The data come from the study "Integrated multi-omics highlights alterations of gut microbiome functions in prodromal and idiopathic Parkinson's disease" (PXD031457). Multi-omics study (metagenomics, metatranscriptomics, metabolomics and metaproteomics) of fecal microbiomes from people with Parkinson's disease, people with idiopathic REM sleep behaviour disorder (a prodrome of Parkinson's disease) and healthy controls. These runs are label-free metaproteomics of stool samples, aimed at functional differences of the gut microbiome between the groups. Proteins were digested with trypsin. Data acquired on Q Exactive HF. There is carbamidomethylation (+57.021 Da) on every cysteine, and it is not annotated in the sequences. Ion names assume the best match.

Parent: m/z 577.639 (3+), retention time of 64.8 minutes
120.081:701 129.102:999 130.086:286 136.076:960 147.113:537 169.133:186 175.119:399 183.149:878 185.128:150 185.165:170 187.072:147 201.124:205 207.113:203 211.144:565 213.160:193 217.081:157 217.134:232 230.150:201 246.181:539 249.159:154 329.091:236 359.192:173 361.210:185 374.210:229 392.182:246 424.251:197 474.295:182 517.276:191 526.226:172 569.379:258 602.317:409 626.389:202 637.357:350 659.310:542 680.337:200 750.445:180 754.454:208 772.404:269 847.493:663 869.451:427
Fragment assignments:
mz,ion
147.11,y(1)
246.18,y(2)
361.21,y(3)
474.30,y(4)
637.36,y(5)
750.45,y(6)
847.49,y(7)
424.25,y(7)++
517.28,y(9)++
230.15,b(2)
359.19,b(3)
129.10,y(1)-H2O
130.09,y(1)-NH3
680.34,b(7)-H2O
374.21,PLY internal
392.18,YLD internal
526.23,PGANGE internal
602.32,PLYLD internal
136.08,imm Y
First choice: TKEPGANGEPLYLDVK 99%
Chemical formula: C77H123N19O26; Bond coverage: 10 of 15; Neutral mass: 1729.895 Da; Residues whose order the peaks leave open: T1-K2, P4-N7, G8-E9